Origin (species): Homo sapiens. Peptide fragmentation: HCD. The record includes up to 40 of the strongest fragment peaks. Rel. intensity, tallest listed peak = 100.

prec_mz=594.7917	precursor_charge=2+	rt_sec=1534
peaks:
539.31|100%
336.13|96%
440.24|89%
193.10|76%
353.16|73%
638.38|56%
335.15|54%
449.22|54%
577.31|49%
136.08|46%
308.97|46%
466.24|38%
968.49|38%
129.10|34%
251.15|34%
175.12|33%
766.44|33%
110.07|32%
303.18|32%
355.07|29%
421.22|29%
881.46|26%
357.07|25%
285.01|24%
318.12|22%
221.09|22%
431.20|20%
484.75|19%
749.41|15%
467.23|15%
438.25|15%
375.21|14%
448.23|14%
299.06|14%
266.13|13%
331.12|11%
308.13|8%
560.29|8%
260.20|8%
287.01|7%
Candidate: GYSDQVVHQR (very strong, 99%)
Elemental formula: C50H77N17O17
Precursor error: +0.4 ppm
Bond coverage: 8 of 9
Organism: Homo sapiens
Order not fixed by the main ion series: G1-Y2
Annotated peaks:
imm(H): 110.07
imm(Y): 136.08
y1: 175.12
a2: 193.10
b2: 221.09
int(HQ): 266.13
y2: 303.18
b3: 308.13
int(SDQ): 331.12
y6-NH3 2+: 375.21
y3: 440.24
y8 2+: 484.75
y4: 539.31
y5: 638.38
y6-NH3: 749.41
y6: 766.44
y7: 881.46
y8: 968.49